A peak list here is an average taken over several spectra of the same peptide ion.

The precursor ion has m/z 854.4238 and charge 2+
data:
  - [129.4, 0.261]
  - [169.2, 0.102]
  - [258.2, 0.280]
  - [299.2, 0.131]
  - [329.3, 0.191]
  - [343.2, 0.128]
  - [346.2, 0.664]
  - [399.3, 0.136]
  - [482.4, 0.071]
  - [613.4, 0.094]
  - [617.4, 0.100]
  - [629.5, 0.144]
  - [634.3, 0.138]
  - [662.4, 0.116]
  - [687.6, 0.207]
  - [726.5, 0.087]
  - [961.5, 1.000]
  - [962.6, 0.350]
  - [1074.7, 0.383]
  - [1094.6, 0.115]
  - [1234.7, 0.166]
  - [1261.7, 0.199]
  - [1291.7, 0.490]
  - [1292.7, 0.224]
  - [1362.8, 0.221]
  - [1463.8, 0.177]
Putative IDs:
1. MITAGC(+57.02)LAGVSDSVAQK, probability 90%
Modifications: carbamidomethylation on C6
Elemental formula: C70H122N20O25S2
Explained intensity: 74%
Annotation:
- 258.2: y2-NH3
- 329.3: y3-NH3 or b3-NH3
- 346.2: y3 or b3
- 399.3: b4-H2O
- 629.5: y6-H2O
- 634.3: b6
- 961.5: y10
- 962.6: y10 13C
- 1074.7: y11
- 1234.7: y12
- 1291.7: y13
- 1292.7: y13 13C
- 1362.8: y14
- 1463.8: y15

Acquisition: Sample: Zea mays. Fragmentation was carried out by HCD. Expect fragment mass errors of up to 0.5 m/z.